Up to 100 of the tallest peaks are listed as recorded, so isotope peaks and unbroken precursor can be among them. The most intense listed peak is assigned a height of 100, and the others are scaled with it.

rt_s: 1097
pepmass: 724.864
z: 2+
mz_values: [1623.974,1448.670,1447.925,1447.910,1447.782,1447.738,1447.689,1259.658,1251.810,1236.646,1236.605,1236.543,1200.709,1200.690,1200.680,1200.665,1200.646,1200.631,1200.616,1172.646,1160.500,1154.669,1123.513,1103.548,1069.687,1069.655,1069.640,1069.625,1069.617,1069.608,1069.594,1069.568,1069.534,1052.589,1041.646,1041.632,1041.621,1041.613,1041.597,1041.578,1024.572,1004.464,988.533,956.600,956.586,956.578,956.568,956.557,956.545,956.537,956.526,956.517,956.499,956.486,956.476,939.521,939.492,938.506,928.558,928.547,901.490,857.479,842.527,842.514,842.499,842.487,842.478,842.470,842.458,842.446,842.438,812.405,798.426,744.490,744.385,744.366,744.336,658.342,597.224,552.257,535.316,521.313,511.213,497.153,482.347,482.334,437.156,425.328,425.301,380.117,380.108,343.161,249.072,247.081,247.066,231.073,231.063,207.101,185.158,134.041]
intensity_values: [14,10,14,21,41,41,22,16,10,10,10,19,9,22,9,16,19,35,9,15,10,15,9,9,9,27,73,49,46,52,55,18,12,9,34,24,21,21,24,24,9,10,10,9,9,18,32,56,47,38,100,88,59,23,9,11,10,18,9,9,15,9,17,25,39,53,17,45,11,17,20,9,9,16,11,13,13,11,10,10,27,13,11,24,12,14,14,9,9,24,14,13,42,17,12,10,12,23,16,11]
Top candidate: IVLRGSTDNLMDD (prob. 0.99)
Modifications: none
Calculated mass: 1447.6977 Da
Share of listed intensity explained: 21%
Source protein: T-complex protein 1 subunit theta (CCT8, P50990)
Organism: Homo sapiens
Observed mass: 1447.713 Da
Identified fragments: 134.041 is y1, 185.158 is a2, 231.063 is y2-18, 249.072 is y2, 380.108 is y3, 482.347 is b4, 535.316 is b10^2+, 658.342 is b12^2+, 842.470 is b8, 938.506 is b9-18, 939.492 is b9-17, 939.521 is b9-18 iso1, 956.517 is b9, 1041.613 is a10, 1052.589 is b10-17, 1069.594 is b10, 1123.513 is y10, 1172.646 is a11, 1200.646 is b11, 1236.543 is y11

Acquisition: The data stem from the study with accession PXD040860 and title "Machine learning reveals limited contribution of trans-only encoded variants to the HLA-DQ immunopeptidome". The sample was obtained from Homo sapiens. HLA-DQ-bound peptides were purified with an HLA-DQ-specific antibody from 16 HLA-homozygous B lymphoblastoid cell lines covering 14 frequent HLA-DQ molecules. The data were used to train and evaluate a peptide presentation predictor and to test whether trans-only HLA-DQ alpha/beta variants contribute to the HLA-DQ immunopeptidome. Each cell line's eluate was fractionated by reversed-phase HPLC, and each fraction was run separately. Recorded for this sample: run type: fraction series; strain: IHW09063; material: HLA-homozygous B lymphoblastoid cells; medium: RPMI with 15% fetal bovine serum and sodium pyruvate; extract: HLA-DQ-bound peptides (SPVL3 antibody affinity eluate); fraction: RP-HPLC fraction 20. Enzyme field: none; sample not digested. Mass spectrometer: TripleTOF 5600.